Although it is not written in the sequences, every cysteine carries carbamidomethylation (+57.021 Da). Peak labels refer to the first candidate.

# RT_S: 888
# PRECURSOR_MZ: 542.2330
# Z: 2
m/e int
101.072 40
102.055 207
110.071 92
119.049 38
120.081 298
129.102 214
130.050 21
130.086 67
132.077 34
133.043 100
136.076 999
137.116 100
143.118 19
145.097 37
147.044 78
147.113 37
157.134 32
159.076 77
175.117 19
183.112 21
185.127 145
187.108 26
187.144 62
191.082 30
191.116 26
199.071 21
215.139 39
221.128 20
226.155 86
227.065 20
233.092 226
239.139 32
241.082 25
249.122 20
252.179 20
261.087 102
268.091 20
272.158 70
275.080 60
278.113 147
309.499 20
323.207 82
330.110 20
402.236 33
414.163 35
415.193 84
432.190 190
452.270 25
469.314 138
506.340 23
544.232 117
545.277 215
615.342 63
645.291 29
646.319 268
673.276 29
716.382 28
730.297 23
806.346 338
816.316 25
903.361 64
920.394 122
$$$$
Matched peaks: immonium C(cam) 133.043 | immonium Y 136.076 | y1 185.127 | int. TL-CO 187.144 | int. TL 215.139 | b2-NH3 261.087 | y2 272.158 | int. NC 275.080 | b2 278.113 | y3 432.190 | y4 545.277 | y5 646.319 | y6 806.346 | y7-NH3 903.361 | y7 920.394
Proposed sequence: YNCTLCSR[Label:13C(6)15N(4)]
Assignment confidence: 99%
Modifications: a heavy SILAC label on R8
Formula: C36[13C]6H68N10[15N]4O15S2
Monoisotopic mass: 1082.4513 Da
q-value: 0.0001
Source protein: DNA-directed RNA polymerase I subunit RPA2 (POLR1B, Q9H9Y6)
Taxon: Homo sapiens

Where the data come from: The sample under study is from Homo sapiens. Sample conditions: strain: HEK293T; material: nuclear extract pull-down; extract: mononucleosome pull-down, in-gel digest; bait: H2AK119ub1 mononucleosome and unmodified H2A mononucleosome mixed. Enzyme: trypsin. Precursors were fragmented using HCD; instrument: Q Exactive.